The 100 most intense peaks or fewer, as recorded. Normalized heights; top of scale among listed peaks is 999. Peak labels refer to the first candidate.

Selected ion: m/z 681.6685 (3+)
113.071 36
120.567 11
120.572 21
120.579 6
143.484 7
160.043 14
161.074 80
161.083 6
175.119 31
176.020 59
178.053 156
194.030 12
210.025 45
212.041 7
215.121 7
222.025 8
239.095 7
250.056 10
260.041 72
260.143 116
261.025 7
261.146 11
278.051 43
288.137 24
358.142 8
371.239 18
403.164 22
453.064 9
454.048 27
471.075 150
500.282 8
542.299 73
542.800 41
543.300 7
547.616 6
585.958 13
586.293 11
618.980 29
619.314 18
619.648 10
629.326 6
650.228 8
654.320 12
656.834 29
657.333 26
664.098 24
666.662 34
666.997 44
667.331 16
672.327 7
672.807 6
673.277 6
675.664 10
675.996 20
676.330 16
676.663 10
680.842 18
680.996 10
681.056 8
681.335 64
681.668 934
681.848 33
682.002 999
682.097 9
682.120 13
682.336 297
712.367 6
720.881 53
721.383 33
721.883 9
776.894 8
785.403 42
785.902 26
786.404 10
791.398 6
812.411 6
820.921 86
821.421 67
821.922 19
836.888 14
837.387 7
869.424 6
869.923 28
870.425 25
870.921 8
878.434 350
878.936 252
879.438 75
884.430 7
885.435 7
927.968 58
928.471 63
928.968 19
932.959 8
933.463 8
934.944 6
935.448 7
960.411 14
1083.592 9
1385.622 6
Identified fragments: 175.12 y1; 371.24 y3; 500.28 y4; 629.33 y5; 1083.59 y9; 542.30 y9(2+); 656.83 y11(2+); 720.88 y12(2+); 785.40 y13(2+); 820.92 y14(2+); 547.62 y14(3+); 878.43 y15(2+); 585.96 y15(3+); 927.97 y16(2+); 618.98 y16(3+); 288.14 b2; 403.16 b3; 960.41 b8; 836.89 b14(2+); 934.94 b16(2+); 712.37 y12-NH3(2+); 776.89 y13-NH3(2+); 812.41 y14-NH3(2+); 869.42 y15-H2O(2+); 869.92 y15-NH3(2+); 161.07 a1; 260.14 a2; 675.66 precursor-H2O(3+); 676.00 precursor-NH3(3+); 681.67 precursor(3+); 261.15 a2 iso1; 542.80 y9(2+) iso1; 543.30 y9(2+) iso2; 586.29 y15(3+) iso1; 619.31 y16(3+) iso1; 619.65 y16(3+) iso2; 657.33 y11(2+) iso1; 676.33 precursor-NH3(3+) iso1; 676.66 precursor-NH3(3+) iso2; 682.00 precursor(3+) iso1; 682.34 precursor(3+) iso2; 721.38 y12(2+) iso1; 721.88 y12(2+) iso2; 785.90 y13(2+) iso1; 786.40 y13(2+) iso2; 821.42 y14(2+) iso1; 821.92 y14(2+) iso2; 837.39 b14(2+) iso1; 870.43 y15-NH3(2+) iso1; 870.92 y15-NH3(2+) iso2; 878.94 y15(2+) iso1; 879.44 y15(2+) iso2; 928.47 y16(2+) iso1; 928.97 y16(2+) iso2; 935.45 b16(2+) iso1
Possible peptides: {"[+57.0215]-MVDAEKNDANIREEPVR": "60%", "M[+57.0215]VDAEKNDANIREEPVR": "25%"}
Protein: Condensin complex subunit 1 (dpy-28, Q9U2M1)
Residues: 1055-1071
Taxon: Caenorhabditis elegans
Neutral mass: 2041.984 Da

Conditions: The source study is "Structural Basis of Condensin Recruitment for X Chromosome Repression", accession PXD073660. Sample from Caenorhabditis elegans. For digestion, trypsin was used. Data acquired on Orbitrap Ascend.